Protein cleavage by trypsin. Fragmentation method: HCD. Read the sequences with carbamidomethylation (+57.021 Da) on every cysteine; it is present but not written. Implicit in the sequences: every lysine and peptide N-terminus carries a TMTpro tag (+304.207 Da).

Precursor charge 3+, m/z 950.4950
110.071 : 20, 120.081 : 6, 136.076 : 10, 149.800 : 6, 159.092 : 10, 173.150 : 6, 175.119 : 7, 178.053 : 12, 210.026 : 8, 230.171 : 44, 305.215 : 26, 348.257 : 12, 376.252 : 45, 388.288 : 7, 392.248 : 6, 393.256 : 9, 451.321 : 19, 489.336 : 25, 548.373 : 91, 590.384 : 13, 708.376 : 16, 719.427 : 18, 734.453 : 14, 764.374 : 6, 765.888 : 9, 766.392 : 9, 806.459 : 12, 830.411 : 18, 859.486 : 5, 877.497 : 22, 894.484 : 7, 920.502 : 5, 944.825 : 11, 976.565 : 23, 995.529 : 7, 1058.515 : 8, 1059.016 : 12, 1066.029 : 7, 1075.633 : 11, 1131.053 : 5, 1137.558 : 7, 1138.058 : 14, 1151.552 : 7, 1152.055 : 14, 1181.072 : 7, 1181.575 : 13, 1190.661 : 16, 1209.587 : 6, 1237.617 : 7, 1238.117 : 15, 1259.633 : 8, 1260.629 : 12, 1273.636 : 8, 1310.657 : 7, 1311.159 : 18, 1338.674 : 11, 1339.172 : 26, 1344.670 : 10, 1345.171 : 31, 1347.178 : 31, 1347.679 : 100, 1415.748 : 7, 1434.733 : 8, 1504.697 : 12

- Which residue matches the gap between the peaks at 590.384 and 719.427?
  The gap is 129.043, which matches glutamate (E), residue mass 129.043.

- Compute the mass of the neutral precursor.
  2848.463 Da. Working: subtract the proton mass 1.00728 from the m/z, then multiply by 3.

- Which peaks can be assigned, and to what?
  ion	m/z
y1 +K	451.32
y2 +P	548.37
y3 +W	734.45
y4 +C	894.48
y5 +T	995.53
y7 +YT	1259.63
y8 +R	1415.75
y8^2	708.38
y9^2 +D	765.89
y10^2 +E	830.41
y15^2	1066.03
y17^2 +TE	1181.07
y18^2 +L	1237.62
b1 +A	376.25
b2 +L	489.34
b3 +T	590.38
b4 +E	719.43
b5 +S	806.46
b6 +A	877.50
b7 +V	976.57
b8 +V	1075.63
b9 +D	1190.66
b11 +ED	1434.73
b16^2	1058.52
b17^2 +W	1151.55
b6-H2O	859.49
a1	348.26
precursor-NH3^3	944.83
Imm-Y	136.08
Imm-W	159.09
tag ion	305.22
y9^2 isotope	766.39
b16^2 isotope	1059.02
b17^2 isotope	1152.06
y17^2 isotope	1181.58
y18^2 isotope	1238.12
y7 isotope	1260.63

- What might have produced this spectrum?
  ALTESAVVDEDRYTTCWPK 99%

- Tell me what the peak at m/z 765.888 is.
  The ion at m/z 765.888 is y9^2, corresponding to the last 9 residues (DRYTTCWPK), charge 2+.